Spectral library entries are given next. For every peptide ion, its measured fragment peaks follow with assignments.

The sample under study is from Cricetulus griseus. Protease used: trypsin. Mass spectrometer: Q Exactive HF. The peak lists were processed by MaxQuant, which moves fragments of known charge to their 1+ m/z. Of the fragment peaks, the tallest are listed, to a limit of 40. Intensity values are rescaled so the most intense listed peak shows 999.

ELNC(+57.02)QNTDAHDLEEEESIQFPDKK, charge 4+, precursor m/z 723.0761
147.112	217	y1+
173.128	143	?
197.128	673	?
213.086	220	internal PD
215.139	747	a2+
225.123	308	b2-H2O+
226.119	148	?
241.081	251	internal EE-H2O
242.150	138	internal IQ
259.091	242	internal EE
275.080	218	internal NC(+57.02)
275.207	823	y2+
339.166	433	b3-H2O+
341.182	466	internal PDK
356.192	146	?
408.187	155	?
487.286	999	y4+
499.195	143	b4-H2O+
634.356	726	y5+
742.354	373	?
744.407	164	y6-H2O+
745.392	636	y6-NH3+
762.414	423	y6+
836.431	140	?
875.502	291	y7+
962.529	451	y8+
967.471	135	?
999.489	215	?
1072.610	452	?
1074.592	139	?
1091.572	251	y9+
1136.438	207	?
1220.617	191	y10+
1235.556	154	?
1706.804	134	y14+
1843.875	139	y15+
1907.952	291	?
1914.912	169	y16+
2167.066	449	?
2245.023	154	y19+
Estimated confidence: 99%

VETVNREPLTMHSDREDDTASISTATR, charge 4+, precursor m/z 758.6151
173.128	104	?
175.119	201	y1+
201.123	337	a2+
215.139	190	internal LT
229.118	180	b2+
401.203	220	?
429.234	217	b4+
446.261	99	?
448.253	167	y4+
496.278	114	?
514.282	170	?
535.283	672	y5+
613.357	101	?
644.372	536	?
648.368	148	y6+
735.400	322	y7+
800.462	224	?
828.417	170	b7+
907.483	328	y9+
920.462	112	?
929.491	142	?
997.452	109	y18++
1022.513	142	y10+
1183.545	99	b21-H2O++
1422.679	202	y13+
1624.738	265	y15+
1761.800	363	y16+
1781.820	111	?
1892.840	193	y17+
1896.849	189	?
2025.897	104	?
2124.950	153	b18+
2204.037	149	y20+
2207.985	100	b19-H2O+
2366.059	129	b21-H2O+
2367.058	255	b21-NH3+
2603.207	117	y23+
2803.325	999	y25+
2914.346	222	y26-H2O+
2932.369	464	y26+
Estimated confidence: 99%

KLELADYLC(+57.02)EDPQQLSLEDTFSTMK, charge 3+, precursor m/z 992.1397
226.118	282	internal PQ
243.143	66	?
278.153	61	y2+
354.176	321	internal PQQ
379.198	96	y3+
405.108	162	internal C(+57.02)ED
466.233	153	y4+
467.261	75	internal PQQL
469.200	59	internal DPQQ
484.315	51	b4+
518.188	59	internal LC(+57.02)ED
537.316	232	?
555.350	100	b5+
613.301	98	y5+
670.379	171	b6+
714.346	220	y6+
829.373	238	y7+
833.441	184	b7+
883.458	103	?
940.406	68	y8-H2O+
946.525	320	b8+
958.418	419	y8+
963.567	133	?
982.485	61	?
1071.501	342	y9+
1106.552	109	b9+
1140.520	88	y10-H2O+
1158.533	999	y10+
1235.600	157	b10+
1271.620	398	y11+
1350.622	889	b11+
1381.651	125	?
1381.662	54	y12-H2O+
1383.645	99	?
1399.678	168	y12+
1533.807	67	?
1575.717	52	b13+
1607.770	125	y14-NH3+
1624.792	155	y14+
1703.789	74	b14+
Estimated confidence: 99%